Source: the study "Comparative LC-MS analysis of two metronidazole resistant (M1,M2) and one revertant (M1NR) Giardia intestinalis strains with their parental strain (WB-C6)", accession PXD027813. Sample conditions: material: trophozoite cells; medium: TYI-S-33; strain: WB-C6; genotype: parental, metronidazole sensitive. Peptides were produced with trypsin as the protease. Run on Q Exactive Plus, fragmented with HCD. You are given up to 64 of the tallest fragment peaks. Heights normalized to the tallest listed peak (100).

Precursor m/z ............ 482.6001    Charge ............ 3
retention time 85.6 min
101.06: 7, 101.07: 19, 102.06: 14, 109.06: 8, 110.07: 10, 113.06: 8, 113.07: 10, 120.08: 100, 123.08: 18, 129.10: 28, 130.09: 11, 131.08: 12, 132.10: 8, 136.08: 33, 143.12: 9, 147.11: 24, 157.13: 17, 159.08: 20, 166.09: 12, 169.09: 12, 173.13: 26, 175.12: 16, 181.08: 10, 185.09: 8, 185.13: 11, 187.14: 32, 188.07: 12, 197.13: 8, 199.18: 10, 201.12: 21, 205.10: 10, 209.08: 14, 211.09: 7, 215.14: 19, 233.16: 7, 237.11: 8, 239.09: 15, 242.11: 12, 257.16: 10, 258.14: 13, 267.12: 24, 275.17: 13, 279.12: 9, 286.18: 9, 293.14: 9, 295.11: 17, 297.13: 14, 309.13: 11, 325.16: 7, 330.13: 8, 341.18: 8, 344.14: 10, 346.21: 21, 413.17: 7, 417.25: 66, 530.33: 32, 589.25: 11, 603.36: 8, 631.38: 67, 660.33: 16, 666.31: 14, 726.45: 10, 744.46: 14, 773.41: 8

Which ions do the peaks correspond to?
{"147.11": "y1", "275.17": "y2", "346.21": "y3", "417.25": "y4", "530.33": "y5", "631.38": "y6", "744.46": "y7", "159.08": "b2", "589.25": "b6", "129.10": "y1-H2O", "130.09": "y1-NH3", "257.16": "y2-H2O", "258.14": "y2-NH3", "726.45": "y7-H2O", "242.11": "b3-H2O", "341.18": "b4-H2O", "131.08": "a2", "286.18": "internal TIA", "330.13": "internal VDD", "344.14": "internal DDL", "101.07": "imm Q"}

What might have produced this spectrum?
1. ASTVDDLLTIAAQK (99%)

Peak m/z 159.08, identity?
m/z 159.08 is due to b2, that is, the first 2 residues (AS), charge 1+.

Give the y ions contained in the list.
y1, y2, y3, y4, y5, y6 and y7.

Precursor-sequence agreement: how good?
The computed m/z is 482.5997; the error is therefore +0.8 ppm.